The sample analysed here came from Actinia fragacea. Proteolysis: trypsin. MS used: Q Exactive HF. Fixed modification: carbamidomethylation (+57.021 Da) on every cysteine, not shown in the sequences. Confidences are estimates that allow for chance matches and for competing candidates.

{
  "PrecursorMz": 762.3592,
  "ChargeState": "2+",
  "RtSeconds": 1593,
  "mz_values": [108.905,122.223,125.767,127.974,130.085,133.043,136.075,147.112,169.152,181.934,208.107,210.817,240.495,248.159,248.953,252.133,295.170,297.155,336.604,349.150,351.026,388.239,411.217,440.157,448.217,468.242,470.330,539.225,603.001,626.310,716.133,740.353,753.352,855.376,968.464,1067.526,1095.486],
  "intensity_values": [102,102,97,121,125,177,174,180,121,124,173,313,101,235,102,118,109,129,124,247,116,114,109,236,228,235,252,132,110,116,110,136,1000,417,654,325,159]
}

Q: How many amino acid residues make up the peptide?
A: Residues: 14.

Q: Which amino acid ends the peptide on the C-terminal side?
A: Lysine (K)

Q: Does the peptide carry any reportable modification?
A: No, there is none to report.

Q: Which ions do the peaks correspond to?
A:
- y(1), 147.112
- y(2), 248.159
- y(3), 411.217
- y(4), 468.242
- y(6), 626.310
- y(7), 740.353
- y(8), 855.376
- y(9), 968.464
- y(10), 1067.526
- b(3), 297.155
- y(1)-NH3, 130.085
- b(2)-H2O, 208.107
- b(4)-NH3, 440.157
- b(5)-NH3, 539.225
- b(11)-H2O, 1095.486
- precursor-H2O++, 753.352
- immonium C(cam), 133.043
- immonium Y, 136.075

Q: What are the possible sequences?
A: QPACVIDNGTGYTK - almost certain

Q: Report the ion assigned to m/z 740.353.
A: That peak, m/z 740.353, is y(7): the last 7 residues (NGTGYTK), charge 1+.

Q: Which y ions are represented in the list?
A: y1, y2, y3, y4, y6, y7, y8, y9 and y10.

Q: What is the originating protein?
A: Actin-related protein 3 (LOC116306201, A0A6P8J1Y2, Actinia tenebrosa), residues 5 to 18.